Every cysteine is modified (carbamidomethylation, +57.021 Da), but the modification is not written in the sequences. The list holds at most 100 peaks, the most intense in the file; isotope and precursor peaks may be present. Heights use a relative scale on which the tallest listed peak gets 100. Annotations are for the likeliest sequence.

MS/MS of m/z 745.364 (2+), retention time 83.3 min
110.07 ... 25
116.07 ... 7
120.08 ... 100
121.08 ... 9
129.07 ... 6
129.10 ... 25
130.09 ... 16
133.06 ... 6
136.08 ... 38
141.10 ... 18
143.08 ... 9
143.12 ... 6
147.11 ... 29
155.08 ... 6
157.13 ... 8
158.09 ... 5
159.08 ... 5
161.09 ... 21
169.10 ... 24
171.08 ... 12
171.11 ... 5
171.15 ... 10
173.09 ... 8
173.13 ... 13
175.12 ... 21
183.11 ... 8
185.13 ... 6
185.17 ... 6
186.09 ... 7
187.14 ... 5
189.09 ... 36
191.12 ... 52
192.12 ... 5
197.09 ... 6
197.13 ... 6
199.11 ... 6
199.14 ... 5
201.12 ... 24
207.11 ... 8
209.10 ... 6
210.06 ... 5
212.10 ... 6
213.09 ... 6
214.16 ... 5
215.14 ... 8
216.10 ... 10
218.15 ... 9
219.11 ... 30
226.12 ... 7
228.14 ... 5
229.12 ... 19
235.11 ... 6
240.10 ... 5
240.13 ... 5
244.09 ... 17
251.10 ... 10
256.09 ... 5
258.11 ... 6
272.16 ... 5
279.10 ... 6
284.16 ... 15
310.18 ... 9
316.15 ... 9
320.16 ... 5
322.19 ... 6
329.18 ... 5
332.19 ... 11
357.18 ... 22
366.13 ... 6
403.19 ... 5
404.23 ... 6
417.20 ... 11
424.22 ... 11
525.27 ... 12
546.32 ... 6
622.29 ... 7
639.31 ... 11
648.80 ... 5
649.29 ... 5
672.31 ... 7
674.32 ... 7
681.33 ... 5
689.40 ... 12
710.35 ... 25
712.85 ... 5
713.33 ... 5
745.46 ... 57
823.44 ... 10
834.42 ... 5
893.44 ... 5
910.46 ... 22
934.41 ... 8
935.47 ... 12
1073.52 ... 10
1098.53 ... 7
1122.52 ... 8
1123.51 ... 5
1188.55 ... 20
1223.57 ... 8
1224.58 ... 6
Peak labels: 147.11 = y1, 310.18 = y2, 424.22 = y3, 525.27 = y4, 639.31 = y5, 710.35 = y6, 823.44 = y7, 910.46 = y8, 1073.52 = y9, 1188.55 = y10, 189.09 = b2, 417.20 = b4, 129.10 = y1-H2O, 130.09 = y1-NH3, 622.29 = y5-NH3, 893.44 = y8-NH3, 171.08 = b2-H2O, 284.16 = b3-H2O, 649.29 = b6-H2O, 161.09 = a2, 272.16 = int. SIA, 316.15 = int. SID, 366.13 = int. DYS, 136.08 = Y immonium
Suggested sequence: TSIDYSIANTNYK
Certainty: confident, 99%
Mods: none | Chemical formula: C65H100N16O24 | Monoisotopic mass: 1488.7096 Da | Share of listed intensity explained: 31% | Cleavages seen: 11 of 12 | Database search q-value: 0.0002 | Source protein: Peptidase S28 (pcp-3, O02252) | Protein positions: 934-946 | Taxon: Caenorhabditis elegans | Precursor neutral mass: 1488.713 Da

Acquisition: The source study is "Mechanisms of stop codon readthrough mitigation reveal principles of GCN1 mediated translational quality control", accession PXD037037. Species in the dataset: Caenorhabditis elegans and Homo sapiens. The protein sample was treated with trypsin for digestion. Fragment spectra were generated by HCD and measured on Q Exactive HF.